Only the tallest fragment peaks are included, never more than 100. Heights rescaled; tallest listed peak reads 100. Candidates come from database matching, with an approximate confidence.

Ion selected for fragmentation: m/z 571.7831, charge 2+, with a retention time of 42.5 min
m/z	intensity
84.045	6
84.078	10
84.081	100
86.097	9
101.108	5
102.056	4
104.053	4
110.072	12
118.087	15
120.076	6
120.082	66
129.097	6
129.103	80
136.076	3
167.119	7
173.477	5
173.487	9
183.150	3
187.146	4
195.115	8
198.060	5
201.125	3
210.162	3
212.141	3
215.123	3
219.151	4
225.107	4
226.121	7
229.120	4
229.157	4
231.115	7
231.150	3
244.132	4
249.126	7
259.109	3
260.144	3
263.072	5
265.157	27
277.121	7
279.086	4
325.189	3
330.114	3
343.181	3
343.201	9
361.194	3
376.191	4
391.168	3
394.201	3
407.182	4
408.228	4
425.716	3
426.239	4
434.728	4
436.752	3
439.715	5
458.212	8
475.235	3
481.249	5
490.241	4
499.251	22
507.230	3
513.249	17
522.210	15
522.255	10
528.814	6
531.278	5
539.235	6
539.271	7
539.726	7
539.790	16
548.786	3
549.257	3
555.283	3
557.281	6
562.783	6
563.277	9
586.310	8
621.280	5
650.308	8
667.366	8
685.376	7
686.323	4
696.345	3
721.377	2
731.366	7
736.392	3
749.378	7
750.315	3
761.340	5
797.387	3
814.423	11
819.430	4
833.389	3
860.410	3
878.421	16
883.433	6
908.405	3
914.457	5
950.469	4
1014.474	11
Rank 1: KMM(+15.99)DKVEFV (prob. 98%)
Chemical formula: C50H83N11O15S2; Theoretical neutral mass: 1141.5512 Da; Intensity explained: 52%; Bonds covered: 8 of 8; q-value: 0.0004
Labelled peaks: {"118.087": "y1", "265.157": "y2", "394.201": "y3", "736.392": "y6", "883.433": "y7", "1014.474": "y8", "260.144": "b2", "407.182": "b3", "522.210": "b4", "650.308": "b5", "749.378": "b6", "878.421": "b7", "439.715": "b7 2+", "513.249": "b8 2+", "376.191": "y3-H2O", "819.430": "y7-CH4SO", "950.469": "y8-CH4SO", "343.181": "b3-CH4SO", "458.212": "b4-CH4SO", "586.310": "b5-CH4SO", "685.376": "b6-CH4SO", "731.366": "b6-H2O", "814.423": "b7-CH4SO", "860.410": "b7-H2O", "101.108": "a1", "721.377": "a6", "539.790": "prec-CH4SO 2+", "562.783": "prec-H2O 2+", "563.277": "prec-NH3 2+", "343.201": "int. DKV", "391.168": "int. M(+15.99)DK", "490.241": "int. M(+15.99)DKV", "84.045": "imm E-H2O", "84.081": "imm K-NH3", "102.056": "imm E", "104.053": "imm M", "120.082": "imm F"}

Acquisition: The sample was taken from Homo sapiens. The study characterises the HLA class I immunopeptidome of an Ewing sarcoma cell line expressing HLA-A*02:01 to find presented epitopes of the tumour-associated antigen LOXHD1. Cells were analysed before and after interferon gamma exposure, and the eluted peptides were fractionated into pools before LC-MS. No protease was used to prepare these peptides. Instrument: Orbitrap Fusion (fragmentation by HCD).